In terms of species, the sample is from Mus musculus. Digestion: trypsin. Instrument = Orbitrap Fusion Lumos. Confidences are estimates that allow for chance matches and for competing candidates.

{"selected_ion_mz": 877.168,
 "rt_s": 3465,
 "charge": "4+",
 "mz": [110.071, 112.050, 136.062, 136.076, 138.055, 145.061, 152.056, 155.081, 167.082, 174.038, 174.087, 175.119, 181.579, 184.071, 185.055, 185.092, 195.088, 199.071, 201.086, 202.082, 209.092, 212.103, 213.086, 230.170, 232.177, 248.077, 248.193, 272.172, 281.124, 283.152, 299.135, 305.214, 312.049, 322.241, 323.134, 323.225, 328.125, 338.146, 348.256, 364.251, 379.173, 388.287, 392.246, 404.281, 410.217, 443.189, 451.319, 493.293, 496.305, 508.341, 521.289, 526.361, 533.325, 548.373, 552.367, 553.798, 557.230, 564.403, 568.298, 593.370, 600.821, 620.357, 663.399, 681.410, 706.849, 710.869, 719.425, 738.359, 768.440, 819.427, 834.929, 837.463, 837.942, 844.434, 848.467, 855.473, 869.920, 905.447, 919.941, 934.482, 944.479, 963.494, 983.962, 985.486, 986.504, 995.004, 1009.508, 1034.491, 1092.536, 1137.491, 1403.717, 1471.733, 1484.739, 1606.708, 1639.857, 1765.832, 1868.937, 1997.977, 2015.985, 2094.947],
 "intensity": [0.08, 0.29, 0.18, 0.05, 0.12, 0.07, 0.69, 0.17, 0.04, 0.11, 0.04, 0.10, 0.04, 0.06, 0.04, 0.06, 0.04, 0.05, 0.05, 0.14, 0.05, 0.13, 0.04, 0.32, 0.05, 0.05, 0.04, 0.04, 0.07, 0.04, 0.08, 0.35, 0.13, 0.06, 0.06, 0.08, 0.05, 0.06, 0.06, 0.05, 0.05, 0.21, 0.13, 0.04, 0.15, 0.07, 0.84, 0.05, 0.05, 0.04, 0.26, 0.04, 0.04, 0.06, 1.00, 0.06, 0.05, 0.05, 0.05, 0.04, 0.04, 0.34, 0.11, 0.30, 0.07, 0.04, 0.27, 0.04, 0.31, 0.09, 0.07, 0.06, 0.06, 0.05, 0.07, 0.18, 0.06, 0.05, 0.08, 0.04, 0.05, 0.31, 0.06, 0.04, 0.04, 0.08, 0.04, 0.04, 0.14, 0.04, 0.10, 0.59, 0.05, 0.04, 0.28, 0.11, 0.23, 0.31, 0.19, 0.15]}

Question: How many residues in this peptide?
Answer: Residues: 28.

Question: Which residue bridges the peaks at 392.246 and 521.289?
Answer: Between the peaks lies a gap of 129.043, matching glutamate (E), for which the residue mass is 129.043.

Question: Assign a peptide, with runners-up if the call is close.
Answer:
* (tmtpro)-SEVVEDEGPRS(ph)PVAEEPGGSGSNSSETK(tmtpro) (prob. 98%)

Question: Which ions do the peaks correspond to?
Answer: 552.367 [y2]; 451.319 [y1]; 1471.733 [b11-H3PO4]; 305.214 [whole tag]; 620.357 [b3]; 768.440 [y4]; 963.494 [b6]; 681.410 [y3]; 719.425 [b4]; 521.289 [b2]; 855.473 [y5]; 155.081 [int. GP]; 2094.947 [b16]; 1092.536 [b7]; 202.082 [int. SN]; 392.246 [b1]; 212.103 [int. PGG]; 663.399 [y3-H2O]; 1765.832 [b13]; 299.135 [int. PGGS]; 848.467 [b5]; 145.061 [int. GS]; 443.189 [int. PGGSGS]; 184.071 [int. SN-H2O]; 837.463 [y5-H2O]; 493.293 [a2]; 201.086 [int. AE]; 364.251 [a1]; 174.087 [int. SN-CO]